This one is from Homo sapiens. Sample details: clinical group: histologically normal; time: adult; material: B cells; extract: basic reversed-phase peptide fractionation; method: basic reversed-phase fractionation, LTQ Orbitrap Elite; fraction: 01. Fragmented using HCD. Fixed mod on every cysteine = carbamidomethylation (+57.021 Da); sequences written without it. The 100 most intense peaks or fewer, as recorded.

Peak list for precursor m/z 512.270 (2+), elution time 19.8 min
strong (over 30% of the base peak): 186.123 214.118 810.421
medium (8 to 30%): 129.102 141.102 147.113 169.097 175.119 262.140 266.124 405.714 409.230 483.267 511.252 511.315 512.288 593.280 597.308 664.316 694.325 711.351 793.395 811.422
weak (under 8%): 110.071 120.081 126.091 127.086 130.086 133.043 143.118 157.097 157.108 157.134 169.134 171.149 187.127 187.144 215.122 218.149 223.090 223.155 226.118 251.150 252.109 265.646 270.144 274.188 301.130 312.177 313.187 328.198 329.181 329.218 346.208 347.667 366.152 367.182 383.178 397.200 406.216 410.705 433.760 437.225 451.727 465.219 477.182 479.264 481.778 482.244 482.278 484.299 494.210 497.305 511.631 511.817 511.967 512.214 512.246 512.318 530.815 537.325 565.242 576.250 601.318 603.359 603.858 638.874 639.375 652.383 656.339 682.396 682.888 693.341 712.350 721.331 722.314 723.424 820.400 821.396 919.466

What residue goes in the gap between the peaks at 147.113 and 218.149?
With a residue mass of 71.037, alanine (A) matches the gap of 71.036.

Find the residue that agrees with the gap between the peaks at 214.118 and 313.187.
It works out to 99.069, which fits valine (V) (residue mass 99.068).

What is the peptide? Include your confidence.
NVVNNHQAK
Conf.: 99%

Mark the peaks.
186.123 -> a(2), 810.421 -> y(7), 214.118 -> b(2), 711.351 -> y(6), 129.102 -> y(1)-H2O, 147.113 -> y(1), 811.422 -> y(7) M+1, 793.395 -> y(7)-NH3, 483.267 -> y(4), 694.325 -> y(6)-NH3, 405.714 -> y(7)(2+), 597.308 -> y(5), 266.124 -> HQ internal, 110.071 -> H immonium, 329.181 -> y(3)-NH3, 218.149 -> y(2), 494.210 -> NNHQ internal, 465.219 -> VNNH internal, 346.208 -> y(3), 313.187 -> b(3), 187.127 -> a(2) M+1, 397.200 -> y(7)-NH3(2+), 366.152 -> NNH internal, 328.198 -> y(3)-H2O, 712.350 -> y(6) M+1, 215.122 -> b(2) M+1, 130.086 -> y(1)-NH3, 347.667 -> y(6)-NH3(2+), 252.109 -> NH internal, 406.216 -> y(7)(2+) M+1

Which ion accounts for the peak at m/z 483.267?
m/z 483.267 is identified as y(4), representing the last 4 residues (HQAK), charge 1+.